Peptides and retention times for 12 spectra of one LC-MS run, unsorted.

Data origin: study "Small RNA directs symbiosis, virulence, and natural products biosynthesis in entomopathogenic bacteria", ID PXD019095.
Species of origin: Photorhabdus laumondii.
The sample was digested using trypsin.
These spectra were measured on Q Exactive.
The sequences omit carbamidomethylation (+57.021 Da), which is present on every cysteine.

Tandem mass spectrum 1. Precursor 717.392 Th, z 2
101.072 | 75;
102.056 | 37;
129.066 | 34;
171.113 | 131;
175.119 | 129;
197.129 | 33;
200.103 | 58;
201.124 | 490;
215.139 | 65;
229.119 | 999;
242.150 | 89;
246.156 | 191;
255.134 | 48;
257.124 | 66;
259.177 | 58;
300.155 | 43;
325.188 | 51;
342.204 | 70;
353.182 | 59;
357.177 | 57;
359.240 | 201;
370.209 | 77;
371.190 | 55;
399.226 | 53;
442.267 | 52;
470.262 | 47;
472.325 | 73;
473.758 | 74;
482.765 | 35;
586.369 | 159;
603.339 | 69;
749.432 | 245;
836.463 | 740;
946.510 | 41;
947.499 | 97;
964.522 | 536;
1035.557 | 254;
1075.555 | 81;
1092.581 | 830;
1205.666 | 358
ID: VELGAQSYNIIAR
Conf.: confident
Assigned peaks: 229.119 is b2; 1092.581 is y10; 836.463 is y7; 964.522 is y8; 201.124 is a2; 1205.666 is y11; 1035.557 is y9; 749.432 is y6; 359.240 is y3; 246.156 is y2; 586.369 is y5; 171.113 is internal LG; 175.119 is y1; 947.499 is y8-NH3; 242.150 is internal LGA; 370.209 is internal LGAQ; 101.072 is imm. Q; 473.758 is y8-H2O++; 472.325 is y4; 342.204 is b3; 603.339 is y11++; 257.124 is internal GAQ; 200.103 is internal AQ; 371.190 is internal ELGA; 399.226 is b4; 442.267 is a5; 470.262 is b5; 300.155 is internal ELG; 946.510 is y8-H2O; 102.056 is imm. E; 482.765 is y8++; 129.066 is internal GA
Eluted at 42.1 min

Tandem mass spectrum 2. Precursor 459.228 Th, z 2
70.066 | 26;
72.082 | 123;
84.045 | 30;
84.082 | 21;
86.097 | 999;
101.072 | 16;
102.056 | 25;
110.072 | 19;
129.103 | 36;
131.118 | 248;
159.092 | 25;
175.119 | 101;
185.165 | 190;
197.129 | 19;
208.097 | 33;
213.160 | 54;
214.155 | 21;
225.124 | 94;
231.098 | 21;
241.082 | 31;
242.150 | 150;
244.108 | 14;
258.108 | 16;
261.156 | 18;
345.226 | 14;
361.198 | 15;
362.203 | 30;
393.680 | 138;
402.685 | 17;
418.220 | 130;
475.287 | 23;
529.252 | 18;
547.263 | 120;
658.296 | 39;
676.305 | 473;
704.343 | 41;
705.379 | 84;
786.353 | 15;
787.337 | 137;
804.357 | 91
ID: LQEEGWR
Conf.: confident
Assigned peaks: 86.097 is imm. L/I; 676.305 is y5; 242.150 is b2; 393.680 is y6-H2O++; 787.337 is y6-NH3; 418.220 is y3; 547.263 is y4; 175.119 is y1; 225.124 is b2-NH3; 804.357 is y6; 658.296 is y5-H2O; 84.045 is imm. E-H2O; 102.056 is imm. E; 159.092 is imm. W; 214.155 is a2; 529.252 is y4-H2O; 402.685 is y6++; 258.108 is internal QE; 101.072 is imm. Q; 786.353 is y6-H2O; 361.198 is y2; 244.108 is internal GW
Eluted at 19.9 min

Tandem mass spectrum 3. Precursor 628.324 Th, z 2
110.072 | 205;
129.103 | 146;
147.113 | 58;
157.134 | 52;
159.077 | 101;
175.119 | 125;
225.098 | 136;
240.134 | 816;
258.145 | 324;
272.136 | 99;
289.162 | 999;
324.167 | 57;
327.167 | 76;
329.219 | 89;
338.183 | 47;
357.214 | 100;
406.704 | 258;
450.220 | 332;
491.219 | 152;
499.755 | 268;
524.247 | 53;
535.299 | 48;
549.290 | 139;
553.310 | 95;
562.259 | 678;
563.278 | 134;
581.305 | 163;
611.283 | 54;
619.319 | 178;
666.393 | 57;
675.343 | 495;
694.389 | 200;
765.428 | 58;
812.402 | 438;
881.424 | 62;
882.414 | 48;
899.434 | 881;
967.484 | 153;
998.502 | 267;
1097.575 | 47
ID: GTVVSHIASDNR
Conf.: confident
Assigned peaks: 289.162 is y2; 899.434 is y8; 240.134 is b3-H2O; 562.259 is y5; 675.343 is y6; 812.402 is y7; 450.220 is y8++; 258.145 is b3; 499.755 is y9++; 998.502 is y9; 406.704 is y7++; 110.072 is imm. H; 694.389 is b7; 619.319 is parent-H2O++; 581.305 is b6; 967.484 is b10; 491.219 is y4; 549.290 is y10++; 225.098 is internal SH; 175.119 is y1; 159.077 is b2; 357.214 is b4; 272.136 is y2-NH3; 553.310 is a6; 329.219 is a4; 881.424 is y8-H2O; 765.428 is b8; 324.167 is internal VSH; 666.393 is a7; 882.414 is y8-NH3; 338.183 is internal SHI; 1097.575 is y10
Eluted at 15.8 min

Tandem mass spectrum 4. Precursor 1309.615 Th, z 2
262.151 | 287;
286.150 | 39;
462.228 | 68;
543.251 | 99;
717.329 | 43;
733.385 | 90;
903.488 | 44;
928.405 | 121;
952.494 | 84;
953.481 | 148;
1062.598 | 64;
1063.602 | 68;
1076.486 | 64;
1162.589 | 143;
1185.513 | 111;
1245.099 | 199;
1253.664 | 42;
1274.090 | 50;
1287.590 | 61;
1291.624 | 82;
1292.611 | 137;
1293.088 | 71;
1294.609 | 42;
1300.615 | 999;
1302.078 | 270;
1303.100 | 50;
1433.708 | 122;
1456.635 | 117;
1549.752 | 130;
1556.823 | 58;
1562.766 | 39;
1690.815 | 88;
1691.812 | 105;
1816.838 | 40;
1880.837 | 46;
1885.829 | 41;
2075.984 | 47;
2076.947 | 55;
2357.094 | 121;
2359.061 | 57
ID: ERQEQQEQEAAEMQAVSAIAESR
Conf.: confident
Assigned peaks: 1300.615 is parent-H2O++; 262.151 is y2; 1245.099 is y22++; 1162.589 is y11; 1433.708 is y14; 928.405 is b7; 2357.094 is b21; 1456.635 is b12; 1185.513 is b9; 1691.812 is y16 M+1; 543.251 is b4; 733.385 is y7; 1690.815 is y16; 1291.624 is y12; 462.228 is y4; 2075.984 is y19; 903.488 is y9; 1885.829 is b16; 286.150 is b2; 1562.766 is y15
Eluted at 43.1 min

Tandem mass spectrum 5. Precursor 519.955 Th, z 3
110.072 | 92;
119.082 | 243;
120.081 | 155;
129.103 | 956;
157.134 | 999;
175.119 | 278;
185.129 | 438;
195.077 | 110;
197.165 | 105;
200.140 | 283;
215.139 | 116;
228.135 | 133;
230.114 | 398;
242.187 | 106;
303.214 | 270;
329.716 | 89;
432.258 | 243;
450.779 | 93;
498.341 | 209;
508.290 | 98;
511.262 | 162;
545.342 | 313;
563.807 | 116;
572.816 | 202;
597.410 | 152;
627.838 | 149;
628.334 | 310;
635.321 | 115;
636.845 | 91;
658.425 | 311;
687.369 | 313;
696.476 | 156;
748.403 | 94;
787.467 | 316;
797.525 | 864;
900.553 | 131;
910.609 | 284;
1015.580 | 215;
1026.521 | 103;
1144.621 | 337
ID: ALTQEDIELLEKR
Conf.: confident
Assigned peaks: 157.134 is a2; 185.129 is b2; 230.114 is internal TQ; 1144.621 is y9; 787.467 is y6; 687.369 is y11++; 545.342 is y4; 658.425 is y5; 628.334 is y10-NH3++; 175.119 is y1; 303.214 is y2; 432.258 is y3; 1015.580 is y8; 572.816 is y9++; 627.838 is y10-H2O++; 900.553 is y7; 563.807 is y9-H2O++; 215.139 is internal LT; 508.290 is y8++; 450.779 is y7++; 636.845 is y10++; 329.716 is y5++
Likely interfering peptide: KITVVPILR, charge 2, m/z 519.86; its peaks: 242.187 is b2; 498.341 is y4; 597.410 is y5; 696.476 is y6; 797.525 is y7; 910.609 is y8
Eluted at 38.7 min

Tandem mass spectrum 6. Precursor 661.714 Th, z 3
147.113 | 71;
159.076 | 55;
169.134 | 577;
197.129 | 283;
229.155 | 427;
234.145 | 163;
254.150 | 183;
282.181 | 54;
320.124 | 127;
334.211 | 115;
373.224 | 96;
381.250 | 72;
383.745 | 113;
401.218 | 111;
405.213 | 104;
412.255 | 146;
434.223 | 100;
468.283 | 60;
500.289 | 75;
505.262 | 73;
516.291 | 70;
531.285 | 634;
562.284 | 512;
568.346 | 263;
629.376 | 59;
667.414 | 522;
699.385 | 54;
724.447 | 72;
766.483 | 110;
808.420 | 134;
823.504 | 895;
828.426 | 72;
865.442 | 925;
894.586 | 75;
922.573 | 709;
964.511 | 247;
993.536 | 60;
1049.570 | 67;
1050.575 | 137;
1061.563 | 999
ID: KASPLAVVGVPVGFVGAAESK
Conf.: confident
Assigned peaks: 1061.563 is y11; 865.442 is y9; 823.504 is b9; 922.573 is b10; 531.285 is y11++; 169.134 is internal VP-CO; 667.414 is b7; 562.284 is y6; 197.129 is internal VP; 568.346 is b6; 964.511 is y10; 254.150 is internal GVP; 234.145 is y2; 412.255 is b9++; 808.420 is y8; 334.211 is b7++; 383.745 is b8++; 401.218 is internal PVGF; 766.483 is b8; 434.223 is y4; 894.586 is a10; 500.289 is internal PVGFV; 505.262 is y5; 381.250 is internal PLAV; 147.113 is y1; 159.076 is internal AS; 282.181 is internal PLA
Eluted at 57.7 min

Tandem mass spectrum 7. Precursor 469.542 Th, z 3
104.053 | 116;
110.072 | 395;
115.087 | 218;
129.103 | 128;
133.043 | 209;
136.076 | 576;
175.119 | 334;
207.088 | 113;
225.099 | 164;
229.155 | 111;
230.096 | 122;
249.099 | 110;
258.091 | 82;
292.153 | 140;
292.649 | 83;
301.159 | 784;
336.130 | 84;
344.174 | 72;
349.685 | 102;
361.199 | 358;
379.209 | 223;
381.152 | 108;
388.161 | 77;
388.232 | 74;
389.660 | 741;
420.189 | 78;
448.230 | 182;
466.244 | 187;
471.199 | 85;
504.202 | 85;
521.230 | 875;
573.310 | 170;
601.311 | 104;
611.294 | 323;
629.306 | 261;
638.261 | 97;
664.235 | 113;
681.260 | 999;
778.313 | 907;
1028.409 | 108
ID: LQHSYPCCWR
Conf.: confident
Assigned peaks: 681.260 is y4; 778.313 is y5; 521.230 is y3; 389.660 is y5++; 136.076 is imm. Y; 110.072 is imm. H; 361.199 is y2; 175.119 is y1; 611.294 is b5-H2O; 629.306 is b5; 379.209 is b3; 133.043 is imm. C(cam); 466.244 is b4; 448.230 is b4-H2O; 225.099 is internal HS; 230.096 is internal PC-CO; 207.088 is internal HS-H2O; 664.235 is y4-NH3; 1028.409 is y7; 601.311 is a5; 638.261 is y9-H2O++; 504.202 is y3-NH3; 258.091 is internal PC; 388.161 is internal HSY; 344.174 is y2-NH3
Eluted at 21.5 min

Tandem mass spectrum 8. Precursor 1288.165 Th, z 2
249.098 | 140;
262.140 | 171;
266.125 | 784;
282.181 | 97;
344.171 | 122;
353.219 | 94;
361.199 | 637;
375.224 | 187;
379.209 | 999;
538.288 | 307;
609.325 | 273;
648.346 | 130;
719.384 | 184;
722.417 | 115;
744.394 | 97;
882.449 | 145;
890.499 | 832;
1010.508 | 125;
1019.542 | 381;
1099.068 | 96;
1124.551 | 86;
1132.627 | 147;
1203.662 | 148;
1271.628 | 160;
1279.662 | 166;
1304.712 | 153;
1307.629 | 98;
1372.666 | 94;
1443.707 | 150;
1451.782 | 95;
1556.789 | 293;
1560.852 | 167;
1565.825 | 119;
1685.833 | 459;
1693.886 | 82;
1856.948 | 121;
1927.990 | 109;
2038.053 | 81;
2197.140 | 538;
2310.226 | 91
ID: HQIPTAAYQNFTAIEPALAYLDK
Conf.: confident
Assigned peaks: 379.209 is b3; 890.499 is y8; 266.125 is b2; 361.199 is b3-H2O; 2197.140 is y20; 1685.833 is b15; 1019.542 is y9; 538.288 is y4; 1556.789 is b14; 609.325 is y5; 375.224 is y3; 719.384 is b7; 262.140 is y2; 1279.662 is parent-NH3++; 1271.628 is b11; 1304.712 is y12; 1443.707 is b13; 1203.662 is y11; 1132.627 is y10; 882.449 is b8; 249.098 is b2-NH3; 648.346 is b6; 1010.508 is b9; 1856.948 is y16; 1565.825 is y14; 1927.990 is y17; 282.181 is internal PAL; 1099.068 is y20++; 1451.782 is y13; 1372.666 is b12; 353.219 is internal PALA; 2310.226 is y21; 1124.551 is b10; 1693.886 is y15; 2038.053 is b19
Eluted at 66.6 min

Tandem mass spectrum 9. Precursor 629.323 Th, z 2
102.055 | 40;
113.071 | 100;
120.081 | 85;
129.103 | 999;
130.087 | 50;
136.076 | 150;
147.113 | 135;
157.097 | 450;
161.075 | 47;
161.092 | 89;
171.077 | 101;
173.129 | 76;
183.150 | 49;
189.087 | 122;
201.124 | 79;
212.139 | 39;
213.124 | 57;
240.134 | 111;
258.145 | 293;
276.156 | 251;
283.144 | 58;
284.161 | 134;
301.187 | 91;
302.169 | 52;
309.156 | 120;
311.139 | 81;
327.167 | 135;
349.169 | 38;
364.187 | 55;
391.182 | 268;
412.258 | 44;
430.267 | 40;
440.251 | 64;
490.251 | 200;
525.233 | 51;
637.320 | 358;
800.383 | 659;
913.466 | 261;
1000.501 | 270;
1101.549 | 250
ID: GVTSLYFVDEK
Conf.: confident
Assigned peaks: 129.103 is a2; 800.383 is y6; 157.097 is b2; 637.320 is y5; 258.145 is b3; 1000.501 is y8; 391.182 is y3; 913.466 is y7; 276.156 is y2; 1101.549 is y9; 490.251 is y4; 136.076 is imm. Y; 147.113 is y1; 327.167 is b4-H2O; 284.161 is internal TSL-H2O; 189.087 is internal TS; 240.134 is b3-H2O; 171.077 is internal TS-H2O; 161.092 is internal TS-CO; 120.081 is imm. F; 311.139 is internal YF; 201.124 is internal VT; 173.129 is internal VT-CO; 440.251 is b5-H2O; 283.144 is internal YF-CO; 364.187 is internal SLY; 302.169 is internal TSL; 525.233 is internal YFVD; 130.087 is y1-NH3; 102.055 is imm. E
Eluted at 43.6 min

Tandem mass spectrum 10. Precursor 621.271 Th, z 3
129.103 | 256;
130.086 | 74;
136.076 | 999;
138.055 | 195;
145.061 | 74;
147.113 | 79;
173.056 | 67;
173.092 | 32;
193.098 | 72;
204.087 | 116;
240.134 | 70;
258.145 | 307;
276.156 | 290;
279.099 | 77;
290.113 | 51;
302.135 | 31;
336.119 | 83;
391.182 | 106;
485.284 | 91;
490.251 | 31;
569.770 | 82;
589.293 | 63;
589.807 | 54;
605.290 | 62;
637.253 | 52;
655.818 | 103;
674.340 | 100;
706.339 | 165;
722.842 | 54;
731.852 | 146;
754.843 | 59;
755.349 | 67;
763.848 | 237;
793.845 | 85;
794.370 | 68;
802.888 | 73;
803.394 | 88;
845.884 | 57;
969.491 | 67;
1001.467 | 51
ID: DGYDTTAHHQM(ox)VVDEK
Conf.: confident
Assigned peaks: 136.076 is imm. Y; 258.145 is y2-H2O; 276.156 is y2; 129.103 is y1-H2O; 763.848 is y13++; 706.339 is y12++; 731.852 is y13-CH4SO++; 391.182 is y3; 655.818 is y11++; 674.340 is y12-CH4SO++; 793.845 is b14++; 336.119 is b3; 569.770 is y9++; 147.113 is y1; 279.099 is internal YD; 145.061 is a2; 130.086 is y1-NH3; 173.056 is b2; 755.349 is y13-NH3++; 605.290 is y10++; 754.843 is y13-H2O++; 637.253 is b11++; 1001.467 is y8; 173.092 is internal TA; 490.251 is y4
Eluted at 13.0 min

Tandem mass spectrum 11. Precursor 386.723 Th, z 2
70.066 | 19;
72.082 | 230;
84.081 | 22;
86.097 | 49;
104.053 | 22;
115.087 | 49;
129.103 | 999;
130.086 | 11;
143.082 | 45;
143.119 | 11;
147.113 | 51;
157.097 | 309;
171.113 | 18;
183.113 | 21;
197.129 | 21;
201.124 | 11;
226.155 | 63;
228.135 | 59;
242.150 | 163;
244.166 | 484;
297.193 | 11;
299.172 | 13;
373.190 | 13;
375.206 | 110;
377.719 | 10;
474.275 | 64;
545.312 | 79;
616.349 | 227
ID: GVAAVMPK
Conf.: confident
Assigned peaks: 129.103 is a2; 244.166 is y2; 157.097 is b2; 72.082 is imm. V; 616.349 is y6; 242.150 is internal VAA; 375.206 is y3; 545.312 is y5; 474.275 is y4; 226.155 is y2-H2O; 228.135 is b3; 147.113 is y1; 115.087 is internal AA-CO; 143.082 is internal AA; 84.081 is imm. K-NH3; 104.053 is imm. M; 70.066 is imm. P; 171.113 is internal VA; 299.172 is b4; 373.190 is internal AAVM; 130.086 is y1-NH3; 143.119 is internal VA-CO; 377.719 is parent-H2O++
Eluted at 21.8 min

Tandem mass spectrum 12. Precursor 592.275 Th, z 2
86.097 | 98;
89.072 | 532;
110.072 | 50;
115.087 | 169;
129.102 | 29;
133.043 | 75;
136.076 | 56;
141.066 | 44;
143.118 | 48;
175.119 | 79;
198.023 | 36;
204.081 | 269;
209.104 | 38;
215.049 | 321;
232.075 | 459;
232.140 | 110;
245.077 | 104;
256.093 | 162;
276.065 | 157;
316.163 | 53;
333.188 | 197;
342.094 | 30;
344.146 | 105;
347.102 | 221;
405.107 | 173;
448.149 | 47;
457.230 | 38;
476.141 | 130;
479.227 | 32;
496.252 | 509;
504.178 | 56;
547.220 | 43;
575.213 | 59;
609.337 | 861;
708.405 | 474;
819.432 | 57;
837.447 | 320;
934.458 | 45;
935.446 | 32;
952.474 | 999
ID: ACDEVLYTGR
Conf.: confident
Assigned peaks: 952.474 is y8; 609.337 is y5; 496.252 is y4; 708.405 is y6; 232.075 is b2; 837.447 is y7; 204.081 is a2; 347.102 is b3; 333.188 is y3; 405.107 is internal CDE; 276.065 is internal CD; 476.141 is b4; 232.140 is y2; 344.146 is internal DEV; 245.077 is internal DE; 86.097 is imm. L/I; 175.119 is y1; 133.043 is imm. C(cam); 575.213 is b5; 819.432 is y7-H2O; 504.178 is internal CDEV; 136.076 is imm. Y; 316.163 is y3-NH3; 448.149 is a4; 934.458 is y8-H2O; 547.220 is a5; 457.230 is internal DEVL; 479.227 is y4-NH3; 935.446 is y8-NH3
Eluted at 23.4 min